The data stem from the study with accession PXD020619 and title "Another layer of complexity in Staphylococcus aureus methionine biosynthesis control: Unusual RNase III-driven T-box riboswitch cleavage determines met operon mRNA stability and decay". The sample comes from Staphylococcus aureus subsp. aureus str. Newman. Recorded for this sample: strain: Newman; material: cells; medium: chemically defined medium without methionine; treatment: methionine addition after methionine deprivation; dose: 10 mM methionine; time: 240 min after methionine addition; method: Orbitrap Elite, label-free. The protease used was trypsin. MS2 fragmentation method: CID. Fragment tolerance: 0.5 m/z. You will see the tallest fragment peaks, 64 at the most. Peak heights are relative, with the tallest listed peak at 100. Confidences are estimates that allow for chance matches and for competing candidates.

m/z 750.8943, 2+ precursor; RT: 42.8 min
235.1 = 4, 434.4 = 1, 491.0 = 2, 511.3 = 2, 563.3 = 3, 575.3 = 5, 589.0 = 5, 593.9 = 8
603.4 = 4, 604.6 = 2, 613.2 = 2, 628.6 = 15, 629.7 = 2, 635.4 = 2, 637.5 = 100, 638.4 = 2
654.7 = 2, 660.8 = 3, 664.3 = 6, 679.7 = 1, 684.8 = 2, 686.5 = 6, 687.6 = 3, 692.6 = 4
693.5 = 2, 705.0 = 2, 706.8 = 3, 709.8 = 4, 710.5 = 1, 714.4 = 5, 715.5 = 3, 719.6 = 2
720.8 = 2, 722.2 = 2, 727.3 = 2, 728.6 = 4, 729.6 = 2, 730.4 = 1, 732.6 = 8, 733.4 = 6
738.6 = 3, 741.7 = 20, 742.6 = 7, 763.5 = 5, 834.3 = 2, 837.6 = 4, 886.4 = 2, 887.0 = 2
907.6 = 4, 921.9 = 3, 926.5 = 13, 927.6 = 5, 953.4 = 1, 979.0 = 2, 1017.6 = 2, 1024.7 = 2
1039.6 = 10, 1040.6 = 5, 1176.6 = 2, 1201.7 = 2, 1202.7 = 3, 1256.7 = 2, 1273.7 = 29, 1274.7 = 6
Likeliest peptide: [+57.0215]-GIPHLYVTNNSTK
ID confidence: 0.70
Other candidates: -
Assignments:
235.1 = 4 "unassigned", 434.4 = 1 "unassigned", 491.0 = 2 "unassigned", 511.3 = 2 "unassigned", 563.3 = 3 "y5+", 575.3 = 5 "b5+", 589.0 = 5 "y10++", 593.9 = 8 "unassigned"
603.4 = 4 "unassigned", 604.6 = 2 "unassigned", 613.2 = 2 "unassigned", 628.6 = 15 "y11-H2O++", 629.7 = 2 "unassigned", 635.4 = 2 "unassigned", 637.5 = 100 "y11++", 638.4 = 2 "unassigned"
654.7 = 2 "unassigned", 660.8 = 3 "unassigned", 664.3 = 6 "y6+", 679.7 = 1 "unassigned", 684.8 = 2 "unassigned", 686.5 = 6 "unassigned", 687.6 = 3 "unassigned", 692.6 = 4 "unassigned"
693.5 = 2 "unassigned", 705.0 = 2 "unassigned", 706.8 = 3 "unassigned", 709.8 = 4 "unassigned", 710.5 = 1 "unassigned", 714.4 = 5 "unassigned", 715.5 = 3 "unassigned", 719.6 = 2 "unassigned"
720.8 = 2 "unassigned", 722.2 = 2 "unassigned", 727.3 = 2 "unassigned", 728.6 = 4 "unassigned", 729.6 = 2 "unassigned", 730.4 = 1 "unassigned", 732.6 = 8 "unassigned", 733.4 = 6 "unassigned"
738.6 = 3 "b6+", 741.7 = 20 "p-H2O++", 742.6 = 7 "unassigned", 763.5 = 5 "y7+", 834.3 = 2 "unassigned", 837.6 = 4 "b7+", 886.4 = 2 "unassigned", 887.0 = 2 "unassigned"
907.6 = 4 "unassigned", 921.9 = 3 "unassigned", 926.5 = 13 "y8+", 927.6 = 5 "y8+ isotope", 953.4 = 1 "unassigned", 979.0 = 2 "unassigned", 1017.6 = 2 "unassigned", 1024.7 = 2 "unassigned"
1039.6 = 10 "y9+", 1040.6 = 5 "y9+ isotope", 1176.6 = 2 "unassigned", 1201.7 = 2 "unassigned", 1202.7 = 3 "unassigned", 1256.7 = 2 "y11-NH3+", 1273.7 = 29 "y11+", 1274.7 = 6 "y11+ isotope"